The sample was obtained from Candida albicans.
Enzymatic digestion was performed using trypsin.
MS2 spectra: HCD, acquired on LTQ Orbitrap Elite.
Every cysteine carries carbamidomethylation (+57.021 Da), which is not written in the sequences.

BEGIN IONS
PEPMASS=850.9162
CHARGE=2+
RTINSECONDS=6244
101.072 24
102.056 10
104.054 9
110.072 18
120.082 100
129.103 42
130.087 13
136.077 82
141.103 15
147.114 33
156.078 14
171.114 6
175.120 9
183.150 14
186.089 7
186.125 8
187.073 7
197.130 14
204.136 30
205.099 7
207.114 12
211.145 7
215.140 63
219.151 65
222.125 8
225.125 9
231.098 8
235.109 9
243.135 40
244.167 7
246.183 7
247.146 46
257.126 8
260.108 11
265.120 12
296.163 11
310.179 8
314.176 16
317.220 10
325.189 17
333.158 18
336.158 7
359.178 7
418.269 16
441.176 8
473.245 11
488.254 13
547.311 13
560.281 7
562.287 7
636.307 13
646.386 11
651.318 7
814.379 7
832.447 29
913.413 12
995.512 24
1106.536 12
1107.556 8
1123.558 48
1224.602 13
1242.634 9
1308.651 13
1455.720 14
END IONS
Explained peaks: 147.114 y1 +K | 310.179 y2 +Y | 473.245 y3 +Y | 636.307 y4 +Y | 913.413 y6 +NY | 1123.558 y8 +PI | 562.287 y8²⁺ | 1224.602 y9 +T | 243.135 b2 +EL | 314.176 b3 +A | 129.103 y1-H2O | 130.087 y1-NH3 | 1106.536 y8-NH3 | 225.125 b2-H2O | 296.163 b3-H2O | 560.281 b5-H2O | 102.056 a1 | 215.140 a2 | 325.189 int(PIN) | 336.158 int(AYT) | 488.254 int(PINY) | 651.318 int(PINYY) | 814.379 int(PINYYY) | 136.077 Y immonium
Candidate: ELAYTPINYYYYK
ID confidence: 0.99
PTMs: none; Formula: C84H113N15O23; Precursor error: +2.6 ppm; Backbone bonds with an ion: 9 of 12; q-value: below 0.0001; Neutral mass: 1699.818 Da
Another precursor seems to contribute: FVFGQQYGEVETLGK, 2+, precursor 851.43. Ions: 204.136 y2 | 247.146 b2 | 317.220 y3 | 418.269 y4 | 547.311 y5 | 646.386 y6 | 832.447 y8 | 995.512 y9 | 1308.651 y12 | 1455.720 y13